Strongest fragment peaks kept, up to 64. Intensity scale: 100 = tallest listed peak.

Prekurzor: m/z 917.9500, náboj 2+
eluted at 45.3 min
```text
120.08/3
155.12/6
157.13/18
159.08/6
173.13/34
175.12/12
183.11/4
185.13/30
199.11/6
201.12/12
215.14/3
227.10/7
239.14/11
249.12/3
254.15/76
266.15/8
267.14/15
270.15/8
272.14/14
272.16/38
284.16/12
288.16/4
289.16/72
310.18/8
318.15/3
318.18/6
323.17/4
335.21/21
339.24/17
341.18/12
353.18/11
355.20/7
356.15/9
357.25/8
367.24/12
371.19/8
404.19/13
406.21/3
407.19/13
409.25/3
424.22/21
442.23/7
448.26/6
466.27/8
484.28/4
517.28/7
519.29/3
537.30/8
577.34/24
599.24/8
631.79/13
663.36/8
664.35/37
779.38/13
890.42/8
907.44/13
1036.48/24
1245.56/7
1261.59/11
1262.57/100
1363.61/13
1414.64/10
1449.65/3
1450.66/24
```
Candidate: LASISTPEEQDFIN(deam)NR (almost certain)
Chemical formula: C78H123N21O30
Mass error: +6.0 ppm
Explained intensity: 69%
Cleavages seen: 13 of 15
Neutral mass: 1833.885 Da
Order not shown by the fragments: L1-A2, P7-E8
Peak assignments: [(1262.57, "y10"), (254.15, "b3-H2O"), (289.16, "y2"), (272.16, "b3"), (664.35, "y5"), (173.13, "SI-CO internal"), (185.13, "b2"), (1450.66, "y12"), (1036.48, "y8"), (157.13, "a2"), (272.14, "y2-NH3"), (779.38, "y6"), (907.44, "y7"), (1363.61, "y11"), (631.79, "y10++"), (404.19, "y3"), (175.12, "y1"), (201.12, "SI internal"), (367.24, "b4-H2O"), (356.15, "PEE internal"), (599.24, "PEEQD internal"), (270.15, "SIS-H2O internal"), (890.42, "y7-NH3"), (517.28, "y4"), (227.10, "PE internal"), (1245.56, "y10-NH3"), (199.11, "TP internal"), (159.08, "AS internal"), (288.16, "SIS internal"), (183.11, "SI-H2O internal"), (120.08, "imm. F")]

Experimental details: The sample derives from Homo sapiens. Frag. method: HCD.